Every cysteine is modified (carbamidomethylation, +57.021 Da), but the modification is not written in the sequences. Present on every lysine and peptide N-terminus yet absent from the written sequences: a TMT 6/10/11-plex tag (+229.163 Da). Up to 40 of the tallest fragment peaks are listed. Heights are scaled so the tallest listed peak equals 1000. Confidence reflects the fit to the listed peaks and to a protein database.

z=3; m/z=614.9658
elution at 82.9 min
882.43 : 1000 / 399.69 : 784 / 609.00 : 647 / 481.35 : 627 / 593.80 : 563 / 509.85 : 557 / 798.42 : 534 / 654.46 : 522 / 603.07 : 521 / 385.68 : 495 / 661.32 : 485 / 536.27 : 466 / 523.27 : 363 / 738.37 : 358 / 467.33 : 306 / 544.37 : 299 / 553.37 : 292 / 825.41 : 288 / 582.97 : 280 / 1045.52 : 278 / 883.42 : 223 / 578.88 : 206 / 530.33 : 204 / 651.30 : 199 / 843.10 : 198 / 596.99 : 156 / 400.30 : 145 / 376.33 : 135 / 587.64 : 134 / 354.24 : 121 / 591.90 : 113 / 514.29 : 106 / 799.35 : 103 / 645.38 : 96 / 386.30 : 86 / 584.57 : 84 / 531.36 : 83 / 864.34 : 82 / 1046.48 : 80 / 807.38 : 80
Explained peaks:
376.33	y1
536.27	y2
651.30	y3
738.37	y4
825.41	y5
882.43	y6
1045.52	y7
523.27	y7^2+
591.90	y8^2+
661.32	b4
798.42	b5
399.69	b5^2+
481.35	b6^2+
509.85	b7^2+
553.37	b8^2+
596.99	b9^2+
654.46	b10^2+
807.38	y5-H2O
582.97	y8-H2O^2+
544.37	b8-H2O^2+
645.38	b10-H2O^2+
386.30	a2
609.00	precursor-H2O^3+
799.35	b5 isotope
883.42	y6 isotope
1046.48	y7 isotope
Best hit: AISCHYGSSDCK
Certainty: confident
Modifications: only the fixed ones
Molecular formula: C71[13C]8H125N19[15N]2O25S2
Mass error: -2.7 ppm
Explained intensity: 74%
Organism: Rattus norvegicus
Stretches of unproven order: A1-C4

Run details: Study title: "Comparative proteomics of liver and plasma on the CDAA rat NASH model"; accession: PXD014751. The sample was sourced from Rattus norvegicus. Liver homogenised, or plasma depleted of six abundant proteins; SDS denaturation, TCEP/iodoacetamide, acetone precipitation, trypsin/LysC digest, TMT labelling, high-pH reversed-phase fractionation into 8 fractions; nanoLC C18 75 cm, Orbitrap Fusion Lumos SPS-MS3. Conditions of this sample: strain: Han Wistar (RjHan:WI); time: 12 weeks on diet; diet: CDAA and CSAA animals mixed in one TMT plex. Protein cleavage by trypsin. Fragmentation was carried out by CID, with Orbitrap Fusion Lumos as the instrument. Fragment tolerance: 0.5 m/z.